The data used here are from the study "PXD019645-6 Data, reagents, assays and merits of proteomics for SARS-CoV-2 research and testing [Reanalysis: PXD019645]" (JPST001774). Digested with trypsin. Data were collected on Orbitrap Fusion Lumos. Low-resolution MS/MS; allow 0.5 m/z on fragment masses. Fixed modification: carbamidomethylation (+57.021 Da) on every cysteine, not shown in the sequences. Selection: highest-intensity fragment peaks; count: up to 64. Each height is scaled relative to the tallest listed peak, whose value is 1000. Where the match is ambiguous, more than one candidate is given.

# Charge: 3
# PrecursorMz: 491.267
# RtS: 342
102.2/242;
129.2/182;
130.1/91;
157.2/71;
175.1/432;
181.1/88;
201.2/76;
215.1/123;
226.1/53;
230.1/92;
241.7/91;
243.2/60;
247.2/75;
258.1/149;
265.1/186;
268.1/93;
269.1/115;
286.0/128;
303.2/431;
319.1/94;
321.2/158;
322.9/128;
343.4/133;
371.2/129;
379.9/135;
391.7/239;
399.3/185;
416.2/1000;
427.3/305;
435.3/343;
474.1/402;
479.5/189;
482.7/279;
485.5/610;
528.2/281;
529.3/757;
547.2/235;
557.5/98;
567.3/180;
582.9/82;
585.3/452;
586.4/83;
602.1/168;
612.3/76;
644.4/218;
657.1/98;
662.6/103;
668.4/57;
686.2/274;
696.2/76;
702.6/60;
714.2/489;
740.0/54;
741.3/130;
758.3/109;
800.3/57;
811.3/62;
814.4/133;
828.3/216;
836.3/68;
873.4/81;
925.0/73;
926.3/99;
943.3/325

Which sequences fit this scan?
{"ERLEGENDLLKR": "99%"}

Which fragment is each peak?
y1-H2O 157.2 | y1 175.1 | a2 258.1 | y4++ or b4++ 265.1 | b2-H2O 268.1 | b2-NH3 269.1 | b2 286.0 | y2 303.2 | y5++ 322.9 | a3 371.2 | y6++ 379.9 | b3 or y3-NH3 399.3 | y3 416.2 | y7-H2O++ 435.3 | p-H2O+++ 485.5 | b4 528.2 | y4 529.3 | b5-H2O 567.3 | b5 or b10++ 585.3 | y5 644.4 | b6-H2O 696.2 | b6 714.2 | y6-NH3 741.3 | y6 758.3 | b7-NH3 811.3 | b7 828.3 | b8 943.3

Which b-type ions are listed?
b2, b4, b6, b7 and b8.